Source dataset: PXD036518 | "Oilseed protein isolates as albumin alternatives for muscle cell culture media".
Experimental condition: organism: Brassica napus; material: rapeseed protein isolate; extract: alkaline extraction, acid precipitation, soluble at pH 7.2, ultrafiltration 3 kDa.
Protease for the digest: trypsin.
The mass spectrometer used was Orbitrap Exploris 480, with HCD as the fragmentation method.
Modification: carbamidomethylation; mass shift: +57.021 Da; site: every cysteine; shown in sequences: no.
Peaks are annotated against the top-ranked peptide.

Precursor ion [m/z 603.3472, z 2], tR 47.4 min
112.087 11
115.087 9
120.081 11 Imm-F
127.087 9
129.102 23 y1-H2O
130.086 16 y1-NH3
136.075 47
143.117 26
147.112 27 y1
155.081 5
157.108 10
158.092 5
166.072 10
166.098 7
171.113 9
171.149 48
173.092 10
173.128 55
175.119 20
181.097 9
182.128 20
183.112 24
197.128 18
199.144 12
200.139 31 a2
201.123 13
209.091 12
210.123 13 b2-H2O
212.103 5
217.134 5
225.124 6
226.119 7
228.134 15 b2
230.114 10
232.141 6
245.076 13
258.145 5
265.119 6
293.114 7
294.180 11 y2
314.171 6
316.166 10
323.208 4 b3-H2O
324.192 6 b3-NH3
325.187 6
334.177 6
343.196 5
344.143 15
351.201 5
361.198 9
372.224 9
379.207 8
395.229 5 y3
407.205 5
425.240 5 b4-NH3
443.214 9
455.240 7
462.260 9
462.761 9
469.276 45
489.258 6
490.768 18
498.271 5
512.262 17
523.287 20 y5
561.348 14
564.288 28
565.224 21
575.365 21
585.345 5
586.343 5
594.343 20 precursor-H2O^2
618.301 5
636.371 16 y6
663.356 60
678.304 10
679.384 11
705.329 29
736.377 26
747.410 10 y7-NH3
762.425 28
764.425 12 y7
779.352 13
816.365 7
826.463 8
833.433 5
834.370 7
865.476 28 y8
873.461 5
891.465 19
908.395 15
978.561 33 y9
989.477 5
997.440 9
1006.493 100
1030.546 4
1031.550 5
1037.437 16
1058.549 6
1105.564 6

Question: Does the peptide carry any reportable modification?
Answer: No.

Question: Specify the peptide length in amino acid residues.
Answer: Length: 11 residues.

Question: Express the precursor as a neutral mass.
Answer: Mass (neutral) 1204.680 Da, computed as (m/z − 1.00728) × 2.

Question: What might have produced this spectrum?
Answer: QVLTQLGATFK (prob. 0.99)

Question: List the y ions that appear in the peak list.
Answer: y1, y2, y3, y5, y6, y7, y8 and y9.

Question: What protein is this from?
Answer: Glutaredoxin domain-containing protein (HID58_084756, A0ABQ7XKL9, Brassica napus), residues 35 to 45; number of other genes with the same peptide: 1.

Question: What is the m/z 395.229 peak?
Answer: It is y3 at m/z 395.229: the last 3 residues (TFK), charge 1+.

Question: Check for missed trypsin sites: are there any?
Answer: Zero missed sites.